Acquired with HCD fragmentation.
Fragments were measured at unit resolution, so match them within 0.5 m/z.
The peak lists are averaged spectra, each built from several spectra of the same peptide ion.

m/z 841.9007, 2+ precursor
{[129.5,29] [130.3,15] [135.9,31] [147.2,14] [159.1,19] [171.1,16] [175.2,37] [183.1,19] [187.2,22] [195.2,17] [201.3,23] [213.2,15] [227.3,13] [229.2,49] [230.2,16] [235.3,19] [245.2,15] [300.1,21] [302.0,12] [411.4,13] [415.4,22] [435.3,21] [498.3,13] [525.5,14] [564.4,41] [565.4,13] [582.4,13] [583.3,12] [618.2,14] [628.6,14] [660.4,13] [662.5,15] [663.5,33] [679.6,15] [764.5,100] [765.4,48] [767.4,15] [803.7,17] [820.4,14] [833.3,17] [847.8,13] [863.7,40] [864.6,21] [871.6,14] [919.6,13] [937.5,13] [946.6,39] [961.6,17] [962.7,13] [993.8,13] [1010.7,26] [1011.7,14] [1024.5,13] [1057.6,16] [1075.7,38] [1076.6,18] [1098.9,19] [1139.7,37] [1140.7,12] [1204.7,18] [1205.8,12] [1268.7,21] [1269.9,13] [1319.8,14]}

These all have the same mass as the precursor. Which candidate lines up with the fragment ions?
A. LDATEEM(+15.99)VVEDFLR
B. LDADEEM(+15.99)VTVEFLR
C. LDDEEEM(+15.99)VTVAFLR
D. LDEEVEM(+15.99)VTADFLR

B.

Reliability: almost certain, 99%
Matched peaks: 175.2 is y1; 201.3 is a2; 229.2 is b2; 300.1 is b3; 415.4 is b4; 435.3 is y3; 564.4 is y4; 565.4 is y4 iso1; 663.5 is y5; 764.5 is y6; 765.4 is y6 iso1; 820.4 is b7; 833.3 is precursor-18^2+; 863.7 is y7; 864.6 is y7 iso1; 919.6 is b8; 1010.7 is y8; 1011.7 is y8 iso1; 1139.7 is y9; 1140.7 is y9 iso1; 1268.7 is y10; 1269.9 is y10 iso1